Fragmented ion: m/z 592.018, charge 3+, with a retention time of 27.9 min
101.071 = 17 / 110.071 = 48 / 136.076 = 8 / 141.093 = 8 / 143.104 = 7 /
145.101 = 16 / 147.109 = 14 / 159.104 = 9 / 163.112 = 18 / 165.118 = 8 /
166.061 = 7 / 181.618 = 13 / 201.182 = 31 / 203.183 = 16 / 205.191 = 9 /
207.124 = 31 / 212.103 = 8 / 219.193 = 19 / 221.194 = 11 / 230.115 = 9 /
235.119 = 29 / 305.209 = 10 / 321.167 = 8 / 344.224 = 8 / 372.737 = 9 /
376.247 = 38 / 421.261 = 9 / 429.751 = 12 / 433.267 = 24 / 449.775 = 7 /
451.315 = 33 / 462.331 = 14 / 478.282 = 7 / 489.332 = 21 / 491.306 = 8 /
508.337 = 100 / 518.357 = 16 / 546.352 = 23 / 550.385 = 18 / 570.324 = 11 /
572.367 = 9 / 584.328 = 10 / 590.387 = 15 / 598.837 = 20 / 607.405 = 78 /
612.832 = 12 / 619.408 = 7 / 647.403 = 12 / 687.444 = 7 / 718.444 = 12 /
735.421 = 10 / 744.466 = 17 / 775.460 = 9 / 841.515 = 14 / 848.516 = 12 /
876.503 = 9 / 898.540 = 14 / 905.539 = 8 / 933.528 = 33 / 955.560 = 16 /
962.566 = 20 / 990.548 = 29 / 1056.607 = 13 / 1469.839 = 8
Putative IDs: {"(itraq8)-ALTQTGGPH(cam)VK(itraq8)": "70%", "none of these": "30%"}
Observed mass: 1773.032 Da
Identified fragments:
101.071 = 17 = Q immonium / 110.071 = 48 = H immonium / 136.076 = 8 = n/a / 141.093 = 8 = n/a / 143.104 = 7 = n/a /
145.101 = 16 = n/a / 147.109 = 14 = n/a / 159.104 = 9 = n/a / 163.112 = 18 = n/a / 165.118 = 8 = n/a /
166.061 = 7 = n/a / 181.618 = 13 = n/a / 201.182 = 31 = n/a / 203.183 = 16 = n/a / 205.191 = 9 = n/a /
207.124 = 31 = n/a / 212.103 = 8 = int. GGP / 219.193 = 19 = n/a / 221.194 = 11 = n/a / 230.115 = 9 = n/a /
235.119 = 29 = n/a / 305.209 = 10 = cleaved tag / 321.167 = 8 = n/a / 344.224 = 8 = n/a / 372.737 = 9 = y3++ /
376.247 = 38 = b1 / 421.261 = 9 = y4++ / 429.751 = 12 = n/a / 433.267 = 24 = n/a / 449.775 = 7 = y5++ /
451.315 = 33 = y1 / 462.331 = 14 = n/a / 478.282 = 7 = y6++ / 489.332 = 21 = b2 / 491.306 = 8 = n/a /
508.337 = 100 = n/a / 518.357 = 16 = n/a / 546.352 = 23 = n/a / 550.385 = 18 = y2 / 570.324 = 11 = n/a /
572.367 = 9 = b3-H2O / 584.328 = 10 = y8-NH3++ / 590.387 = 15 = b3 / 598.837 = 20 = n/a / 607.405 = 78 = n/a /
612.832 = 12 = b9++ / 619.408 = 7 = n/a / 647.403 = 12 = n/a / 687.444 = 7 = n/a / 718.444 = 12 = b4 /
735.421 = 10 = n/a / 744.466 = 17 = y3 / 775.460 = 9 = n/a / 841.515 = 14 = y4 / 848.516 = 12 = a6 /
876.503 = 9 = b6 / 898.540 = 14 = y5 / 905.539 = 8 = a7 / 933.528 = 33 = b7 / 955.560 = 16 = y6 /
962.566 = 20 = n/a / 990.548 = 29 = n/a / 1056.607 = 13 = y7 / 1469.839 = 8 = n/a

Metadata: This sample is of Capra hircus origin. Recorded for this sample: strain: Anhui white goat; material: ovary; itraq mix: prepubertal and pubertal ovaries. The digest was prepared with trypsin. Analysis was carried out on Q Exactive HF.